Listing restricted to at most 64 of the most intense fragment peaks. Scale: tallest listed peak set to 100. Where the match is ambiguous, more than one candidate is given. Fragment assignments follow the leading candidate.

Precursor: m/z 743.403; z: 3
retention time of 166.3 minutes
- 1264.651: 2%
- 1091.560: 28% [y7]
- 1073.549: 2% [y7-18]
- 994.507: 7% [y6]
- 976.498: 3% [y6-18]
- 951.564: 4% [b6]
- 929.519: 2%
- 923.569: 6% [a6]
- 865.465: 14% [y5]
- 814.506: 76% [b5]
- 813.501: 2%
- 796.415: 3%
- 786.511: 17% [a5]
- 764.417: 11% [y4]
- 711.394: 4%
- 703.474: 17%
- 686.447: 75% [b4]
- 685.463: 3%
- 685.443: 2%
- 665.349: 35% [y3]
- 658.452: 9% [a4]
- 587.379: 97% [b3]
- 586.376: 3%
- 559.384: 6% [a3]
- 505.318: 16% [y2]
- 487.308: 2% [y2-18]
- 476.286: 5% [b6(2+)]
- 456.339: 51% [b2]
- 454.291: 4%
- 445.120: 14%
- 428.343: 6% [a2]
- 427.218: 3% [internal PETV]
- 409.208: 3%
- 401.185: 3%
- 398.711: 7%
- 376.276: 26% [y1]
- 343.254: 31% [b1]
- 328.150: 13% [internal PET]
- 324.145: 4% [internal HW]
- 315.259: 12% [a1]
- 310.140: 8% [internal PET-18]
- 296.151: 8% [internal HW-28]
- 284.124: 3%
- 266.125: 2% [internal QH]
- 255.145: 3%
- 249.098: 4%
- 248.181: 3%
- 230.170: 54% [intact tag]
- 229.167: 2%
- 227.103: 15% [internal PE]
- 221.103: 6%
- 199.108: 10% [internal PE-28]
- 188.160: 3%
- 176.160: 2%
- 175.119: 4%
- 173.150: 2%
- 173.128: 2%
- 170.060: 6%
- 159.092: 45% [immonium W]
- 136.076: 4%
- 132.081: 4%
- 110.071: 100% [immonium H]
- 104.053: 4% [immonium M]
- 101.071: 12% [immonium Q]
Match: (tmt)-LIMVQHWPETVC(cam)EK(tmt) (confidence 99%)
PTMs: a TMT 6/10/11-plex tag on the N-terminus, carbamidomethylation on C12 and a TMT 6/10/11-plex tag on K14 | Elemental formula: C95[13C]8H164N22[15N]2O26S2 | Share of listed intensity explained: 87% | Bonds covered: 13 of 13 | Organism: Homo sapiens | Measured neutral mass: 2227.187 Da | Order not shown by the fragments: none

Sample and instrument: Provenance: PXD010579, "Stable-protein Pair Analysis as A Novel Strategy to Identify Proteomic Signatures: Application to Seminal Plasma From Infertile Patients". Organism(s): Homo sapiens. The sample: material: seminal plasma. The proteins had been digested by trypsin. Instrument: LTQ Orbitrap Velos, HCD.